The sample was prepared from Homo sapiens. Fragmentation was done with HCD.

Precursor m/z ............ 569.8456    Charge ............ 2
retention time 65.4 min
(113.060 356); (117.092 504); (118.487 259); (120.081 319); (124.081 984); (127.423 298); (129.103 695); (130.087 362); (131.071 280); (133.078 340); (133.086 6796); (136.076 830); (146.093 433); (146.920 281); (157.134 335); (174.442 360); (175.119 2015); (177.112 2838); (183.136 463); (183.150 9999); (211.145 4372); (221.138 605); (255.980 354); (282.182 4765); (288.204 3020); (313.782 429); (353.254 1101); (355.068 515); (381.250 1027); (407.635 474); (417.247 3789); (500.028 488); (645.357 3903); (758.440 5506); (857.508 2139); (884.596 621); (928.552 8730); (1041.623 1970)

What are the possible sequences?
{"PIAVLIDELR": "high"}

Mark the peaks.
183.150 [a2], 928.552 [y8], 758.440 [y6], 282.182 [b3], 211.145 [b2], 645.357 [y5], 417.247 [y3], 288.204 [y2], 857.508 [y7], 175.119 [y1], 1041.623 [y9], 353.254 [a4], 381.250 [b4]

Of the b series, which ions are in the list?
b2, b3 and b4.

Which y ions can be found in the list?
y1, y2, y3, y5, y6, y7, y8 and y9.

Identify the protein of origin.
Serine/threonine-protein phosphatase 2A 65 kDa regulatory subunit A alpha isoform (PPP2R1A, P30153), residues 12 to 21 (shared; other genes: 1).

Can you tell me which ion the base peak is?
The peak at m/z 183.150 is assigned to a2, which represents the first 2 residues (PI), charge 1+, minus CO.